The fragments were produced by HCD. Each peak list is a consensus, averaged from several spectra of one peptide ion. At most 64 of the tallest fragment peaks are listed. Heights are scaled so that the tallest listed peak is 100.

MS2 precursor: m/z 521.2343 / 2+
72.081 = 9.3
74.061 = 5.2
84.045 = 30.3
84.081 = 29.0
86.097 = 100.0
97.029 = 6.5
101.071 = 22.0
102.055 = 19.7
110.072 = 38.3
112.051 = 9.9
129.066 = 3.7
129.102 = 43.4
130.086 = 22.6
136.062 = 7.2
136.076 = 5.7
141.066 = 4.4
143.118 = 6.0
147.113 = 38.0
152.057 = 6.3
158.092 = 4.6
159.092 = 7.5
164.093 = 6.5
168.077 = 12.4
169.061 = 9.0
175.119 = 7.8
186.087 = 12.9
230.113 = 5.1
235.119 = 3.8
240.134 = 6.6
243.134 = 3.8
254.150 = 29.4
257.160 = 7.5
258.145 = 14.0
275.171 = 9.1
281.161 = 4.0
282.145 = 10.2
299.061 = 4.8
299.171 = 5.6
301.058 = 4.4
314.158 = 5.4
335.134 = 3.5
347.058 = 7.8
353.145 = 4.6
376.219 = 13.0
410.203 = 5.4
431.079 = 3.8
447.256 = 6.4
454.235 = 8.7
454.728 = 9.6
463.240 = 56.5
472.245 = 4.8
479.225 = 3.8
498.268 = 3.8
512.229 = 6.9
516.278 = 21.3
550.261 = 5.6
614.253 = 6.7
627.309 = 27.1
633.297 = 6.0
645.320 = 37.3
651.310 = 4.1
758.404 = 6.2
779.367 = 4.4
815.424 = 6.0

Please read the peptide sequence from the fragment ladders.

The precursor is at m/z 521.2343, its charge is 2+, and its neutral mass is 1040.454 Da.

The y ions, taken from the C-terminus, build up from water plus a proton (19.018):
y1 147.113: +128.095 = K
y2 275.171: +128.058 = Q
y3 376.219: +101.048 = T
y4 447.256: +71.037 = A
y5 614.253: +166.997 = S(+79.97)
Between the last y ion and the whole peptide (MH+): 427.21 = residues left unassigned

b series | from N-terminus | start H+ (1.007):
b2 186.087: +185.080 = a gap, perhaps A + N, or G + Q
b3 299.171: +113.084 = L/I

The complement of y 614.253 lies 129.04 from b 299.171: E

Putting the steps together: <185.080>LES[+79.9663]ATQK. This is not a full sequence. L stands for leucine or isoleucine, which have the same mass.

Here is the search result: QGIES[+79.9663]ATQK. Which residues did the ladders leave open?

185.080: QG, 185.080 by calculation
The whole peptide comes to 1040.454 Da, against 1040.454 measured.

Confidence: 99%
Assigned peaks: 74.061 [immonium T], 84.045 [immonium E-H2O], 84.081 [immonium K-NH3], 86.097 [immonium L/I], 101.071 [a1], 102.055 [immonium E], 129.102 [y1-H2O], 130.086 [y1-NH3], 147.113 [y1], 158.092 [a2], 168.077 [b2-H2O], 169.061 [b2-NH3], 186.087 [b2], 230.113 [internal TQ], 243.134 [internal IE], 257.160 [y2-H2O], 258.145 [y2-NH3], 275.171 [y2], 281.161 [b3-H2O], 282.145 [b3-NH3], 299.171 [b3], 376.219 [y3], 410.203 [b4-H2O], 447.256 [y4], 472.245 [precursor-H3PO4++], 512.229 [precursor-H2O++], 516.278 [y5-H3PO4], 614.253 [y5], 645.320 [y6-H3PO4], 758.404 [y7-H3PO4], 815.424 [y8-H3PO4]